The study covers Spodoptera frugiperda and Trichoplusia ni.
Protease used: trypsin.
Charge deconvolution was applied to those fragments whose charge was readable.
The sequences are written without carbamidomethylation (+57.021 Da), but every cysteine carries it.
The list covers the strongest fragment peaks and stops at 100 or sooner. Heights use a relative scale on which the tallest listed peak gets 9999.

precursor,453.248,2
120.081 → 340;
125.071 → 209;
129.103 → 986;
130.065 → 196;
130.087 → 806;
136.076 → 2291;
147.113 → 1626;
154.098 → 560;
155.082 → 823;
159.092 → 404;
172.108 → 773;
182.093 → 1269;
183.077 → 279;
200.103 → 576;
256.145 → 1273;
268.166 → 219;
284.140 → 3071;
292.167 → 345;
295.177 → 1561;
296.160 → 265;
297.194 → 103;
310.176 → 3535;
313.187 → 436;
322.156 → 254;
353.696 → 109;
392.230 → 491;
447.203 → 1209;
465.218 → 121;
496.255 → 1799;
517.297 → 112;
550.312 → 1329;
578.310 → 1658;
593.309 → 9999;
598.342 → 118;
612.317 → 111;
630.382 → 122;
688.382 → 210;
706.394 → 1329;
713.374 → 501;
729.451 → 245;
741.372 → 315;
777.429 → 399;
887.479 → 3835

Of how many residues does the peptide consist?
The peptide has 7 residues.

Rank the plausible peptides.
QALPWYK
Assignment confidence: very high

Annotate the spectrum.
y1 at 147.11; y2 at 310.18; y3 at 496.26; y4 at 593.31; y5 at 706.39; y5++ at 353.70; y6 at 777.43; b2 at 200.10; b3 at 313.19; y1-H2O at 129.10; y1-NH3 at 130.09; y2-H2O at 292.17; b2-H2O at 182.09; b2-NH3 at 183.08; b3-H2O at 295.18; b3-NH3 at 296.16; b4-H2O at 392.23; b5-H2O at 578.31; b6-H2O at 741.37; a2 at 172.11; int(PW-CO) at 256.15; int(PW) at 284.14; int(PWY) at 447.20; immonium Y at 136.08; immonium W at 159.09